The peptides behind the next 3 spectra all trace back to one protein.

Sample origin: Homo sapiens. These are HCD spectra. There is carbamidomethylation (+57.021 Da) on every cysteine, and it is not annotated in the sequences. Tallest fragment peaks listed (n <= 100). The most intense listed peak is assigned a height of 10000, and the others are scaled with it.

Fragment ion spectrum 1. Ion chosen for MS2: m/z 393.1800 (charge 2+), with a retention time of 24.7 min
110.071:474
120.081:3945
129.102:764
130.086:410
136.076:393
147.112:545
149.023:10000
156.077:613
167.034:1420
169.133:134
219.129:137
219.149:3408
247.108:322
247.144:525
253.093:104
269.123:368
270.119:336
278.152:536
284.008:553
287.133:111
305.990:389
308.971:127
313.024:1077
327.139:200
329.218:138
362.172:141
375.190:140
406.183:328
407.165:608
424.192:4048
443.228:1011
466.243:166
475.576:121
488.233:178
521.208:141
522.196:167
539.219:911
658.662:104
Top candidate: FVDPGNH
Confidence in the match: 0.90
Fragment annotation:
| m/z | ion |
|---|---|
| 424.192 | y_4+ |
| 120.081 | Imm-F |
| 219.149 | a_2+ |
| 539.219 | y_5+ |
| 156.077 | y_1+ |
| 407.165 | y_4-NH3+ |
| 247.144 | b_2+ |
| 110.071 | Imm-H |
| 269.123 | int(PGN) |
| 270.119 | y_2+ |
| 406.183 | y_4-H2O+ |
| 327.139 | y_3+ |
| 522.196 | y_5-NH3+ |
| 521.208 | y_5-H2O+ |
| 362.172 | b_3+ |
| 253.093 | y_2-NH3+ |

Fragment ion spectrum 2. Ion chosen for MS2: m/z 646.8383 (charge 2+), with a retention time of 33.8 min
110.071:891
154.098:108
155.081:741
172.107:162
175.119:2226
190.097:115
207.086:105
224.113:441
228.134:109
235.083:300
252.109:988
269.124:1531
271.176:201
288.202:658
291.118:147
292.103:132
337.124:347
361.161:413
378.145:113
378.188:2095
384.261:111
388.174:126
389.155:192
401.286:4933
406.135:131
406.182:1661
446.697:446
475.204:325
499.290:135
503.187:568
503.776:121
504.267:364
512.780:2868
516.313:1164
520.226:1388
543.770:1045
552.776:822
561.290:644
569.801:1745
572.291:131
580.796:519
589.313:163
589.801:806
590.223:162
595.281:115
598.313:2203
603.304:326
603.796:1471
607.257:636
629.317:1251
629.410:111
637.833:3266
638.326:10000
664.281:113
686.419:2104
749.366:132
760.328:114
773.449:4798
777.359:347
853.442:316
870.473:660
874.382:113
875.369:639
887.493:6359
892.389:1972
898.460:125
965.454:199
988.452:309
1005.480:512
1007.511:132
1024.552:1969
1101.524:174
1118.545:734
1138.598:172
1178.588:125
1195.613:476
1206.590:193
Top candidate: PGNHNSGIDLLR
Confidence in the match: 0.99
Fragment annotation:
| m/z | ion |
|---|---|
| 638.326 | parent-NH3++ |
| 887.493 | y_8+ |
| 401.286 | y_3+ |
| 773.449 | y_7+ |
| 637.833 | parent-H2O++ |
| 512.780 | y_9++ |
| 175.119 | y_1+ |
| 598.313 | y_11++ |
| 686.419 | y_6+ |
| 378.188 | a_4+ |
| 892.389 | b_9+ |
| 1024.552 | y_9+ |
| 569.801 | y_10++ |
| 406.182 | b_4+ |
| 269.124 | b_3+ |
| 520.226 | b_5+ |
| 516.313 | y_4+ |
| 252.109 | int(NH) |
| 110.071 | Imm-H |
| 589.801 | y_11-NH3++ |
| 155.081 | b_2+ |
| 870.473 | y_8-NH3+ |
| 288.202 | y_2+ |
| 561.290 | y_10-NH3++ |
| 875.369 | b_9-NH3+ |
| 607.257 | b_6+ |
| 1005.480 | b_10+ |
| 1195.613 | y_11+ |
| 446.697 | b_9++ |
| 224.113 | int(NH-CO) |
| 504.267 | y_9-NH3++ |
| 777.359 | b_8+ |
| 988.452 | b_10-NH3+ |
| 271.176 | y_2-NH3+ |
| 389.155 | b_4-NH3+ |
| 1101.524 | b_11-NH3+ |
| 1138.598 | y_10+ |
| 499.290 | y_4-NH3+ |
| 749.366 | a_8+ |
| 388.174 | b_4-H2O+ |
| 1178.588 | y_11-NH3+ |
| 503.776 | y_9-H2O++ |
| 664.281 | b_7+ |
| 874.382 | b_9-H2O+ |
| 384.261 | y_3-NH3+ |

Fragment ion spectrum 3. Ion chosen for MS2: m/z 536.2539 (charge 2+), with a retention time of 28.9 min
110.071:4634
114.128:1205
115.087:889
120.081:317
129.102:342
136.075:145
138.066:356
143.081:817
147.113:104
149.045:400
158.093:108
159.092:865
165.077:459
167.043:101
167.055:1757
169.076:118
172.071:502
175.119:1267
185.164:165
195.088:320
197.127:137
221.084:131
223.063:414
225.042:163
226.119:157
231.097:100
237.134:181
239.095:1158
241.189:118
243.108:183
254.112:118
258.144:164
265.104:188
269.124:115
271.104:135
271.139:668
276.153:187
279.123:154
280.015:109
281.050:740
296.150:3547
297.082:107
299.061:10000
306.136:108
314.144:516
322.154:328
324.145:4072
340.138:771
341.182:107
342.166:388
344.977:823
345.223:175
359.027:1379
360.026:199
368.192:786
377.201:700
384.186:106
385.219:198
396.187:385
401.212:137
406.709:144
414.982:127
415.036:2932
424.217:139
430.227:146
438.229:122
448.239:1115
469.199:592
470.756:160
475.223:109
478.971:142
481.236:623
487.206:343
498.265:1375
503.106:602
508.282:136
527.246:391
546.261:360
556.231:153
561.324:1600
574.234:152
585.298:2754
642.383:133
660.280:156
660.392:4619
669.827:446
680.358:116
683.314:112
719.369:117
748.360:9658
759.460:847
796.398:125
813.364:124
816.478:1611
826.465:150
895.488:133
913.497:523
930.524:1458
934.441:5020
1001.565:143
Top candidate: HWYSPPER
Confidence in the match: 0.99
Fragment annotation:
| m/z | ion |
|---|---|
| 748.360 | y_6+ |
| 934.441 | y_7+ |
| 110.071 | Imm-H |
| 324.145 | b_2+ |
| 296.150 | a_2+ |
| 585.298 | y_5+ |
| 498.265 | y_4+ |
| 175.119 | y_1+ |
| 159.092 | Imm-W |
| 481.236 | y_4-NH3+ |
| 469.199 | b_3-H2O+ |
| 527.246 | parent-H2O++ |
| 487.206 | b_3+ |
| 556.231 | b_4-H2O+ |
| 574.234 | b_4+ |
| 136.075 | Imm-Y |
| 401.212 | y_3+ |
| 158.093 | y_1-NH3+ |
| 306.136 | b_2-H2O+ |
| 384.186 | y_3-NH3+ |

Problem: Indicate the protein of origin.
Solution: Claudin domain-containing protein 1 (CLDND1, Q9NY35).

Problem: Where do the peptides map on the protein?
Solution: HWYSPPER (89-96), FVDPGNH (119-125), PGNHNSGIDLLR (122-133).

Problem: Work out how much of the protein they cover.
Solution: Coverage by residue: 23 of 253 (9%).